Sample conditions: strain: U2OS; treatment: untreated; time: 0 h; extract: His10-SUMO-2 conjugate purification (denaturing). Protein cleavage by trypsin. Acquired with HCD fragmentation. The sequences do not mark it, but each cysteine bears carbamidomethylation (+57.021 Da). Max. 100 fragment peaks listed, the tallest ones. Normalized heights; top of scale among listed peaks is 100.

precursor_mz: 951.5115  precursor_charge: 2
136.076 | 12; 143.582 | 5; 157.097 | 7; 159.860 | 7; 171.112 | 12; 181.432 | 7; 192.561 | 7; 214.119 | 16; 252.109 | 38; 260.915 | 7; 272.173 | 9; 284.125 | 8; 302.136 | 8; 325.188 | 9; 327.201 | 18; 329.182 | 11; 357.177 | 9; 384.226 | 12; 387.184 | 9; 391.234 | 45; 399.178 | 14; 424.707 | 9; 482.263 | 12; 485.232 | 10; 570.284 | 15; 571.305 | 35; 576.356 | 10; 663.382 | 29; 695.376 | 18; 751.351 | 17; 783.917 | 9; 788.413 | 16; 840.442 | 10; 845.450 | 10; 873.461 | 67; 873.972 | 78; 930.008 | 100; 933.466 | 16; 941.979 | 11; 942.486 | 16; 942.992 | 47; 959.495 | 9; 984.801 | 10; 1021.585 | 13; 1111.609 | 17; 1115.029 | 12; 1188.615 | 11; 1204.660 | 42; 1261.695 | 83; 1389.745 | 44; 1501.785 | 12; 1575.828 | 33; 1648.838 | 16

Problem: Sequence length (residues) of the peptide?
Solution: A total of 19 residues.

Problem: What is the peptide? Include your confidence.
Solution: [+43.0058]-IGLGEGAGPSPFLSGKPFK
Confidence: very strong, 99%

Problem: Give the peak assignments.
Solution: 1261.695 y12; 873.461 y18²⁺; 942.992 parent-NH3²⁺; 391.234 y3; 1389.745 y14; 1204.660 y11; 1575.828 y16; 663.382 y6; 695.376 y14²⁺; 327.201 b3; 942.486 parent-H2O²⁺; 788.413 y16²⁺; 214.119 b2; 570.284 b6; 384.226 b4; 1501.785 y15-NH3; 171.112 internal-GL; 576.356 y5; 357.177 internal-GLGE; 157.097 b1

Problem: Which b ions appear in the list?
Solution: b1, b2, b3, b4 and b6.

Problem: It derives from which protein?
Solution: Zinc finger protein 629 (ZNF629, Q9UEG4), residues 697 to 715.